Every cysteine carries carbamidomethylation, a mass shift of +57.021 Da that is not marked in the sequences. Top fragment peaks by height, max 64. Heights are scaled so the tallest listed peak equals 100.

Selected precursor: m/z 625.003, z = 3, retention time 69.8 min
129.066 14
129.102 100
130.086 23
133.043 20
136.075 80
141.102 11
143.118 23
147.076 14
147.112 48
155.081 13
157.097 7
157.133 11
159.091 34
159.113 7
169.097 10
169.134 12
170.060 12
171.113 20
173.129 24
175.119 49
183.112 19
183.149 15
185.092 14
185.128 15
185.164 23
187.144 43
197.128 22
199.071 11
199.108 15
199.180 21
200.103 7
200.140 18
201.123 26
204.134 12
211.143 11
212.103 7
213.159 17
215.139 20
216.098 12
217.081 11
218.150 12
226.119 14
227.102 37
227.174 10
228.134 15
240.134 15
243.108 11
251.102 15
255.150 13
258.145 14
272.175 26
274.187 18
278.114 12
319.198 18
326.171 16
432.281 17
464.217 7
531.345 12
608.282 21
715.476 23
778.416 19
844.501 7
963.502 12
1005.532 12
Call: SSPEVSSINQEALVLTAK 90%
Modified residues: none
Chemical formula: C80H137N21O30
Calculated monoisotopic mass: 1871.9840 Da
Intensity explained: 25%
Cleavages seen: 6 of 17
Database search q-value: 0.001
Protein: Chromatin accessibility complex protein 1 (CHRAC1, Q9NRG0)
Order taken from the database: S1-E11, A12-L13
Labelled peaks:
y1 +K: 147.112
y2 +A: 218.150
y3 +T: 319.198
y4 +L: 432.281
y5 +V: 531.345
y7 +AL: 715.476
y1-H2O: 129.102
y1-NH3: 130.086
y2-H2O: 200.140
y2-NH3: 201.123
a2: 147.076

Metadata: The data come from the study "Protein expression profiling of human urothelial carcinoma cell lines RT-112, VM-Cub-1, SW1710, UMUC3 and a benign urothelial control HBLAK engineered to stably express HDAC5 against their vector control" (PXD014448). Organism: Homo sapiens. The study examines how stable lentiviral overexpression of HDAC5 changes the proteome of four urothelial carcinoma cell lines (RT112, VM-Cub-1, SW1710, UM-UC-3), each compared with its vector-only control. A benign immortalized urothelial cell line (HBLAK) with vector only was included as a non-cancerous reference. The digesting enzyme was trypsin. Instrument: Q Exactive; fragmentation: HCD.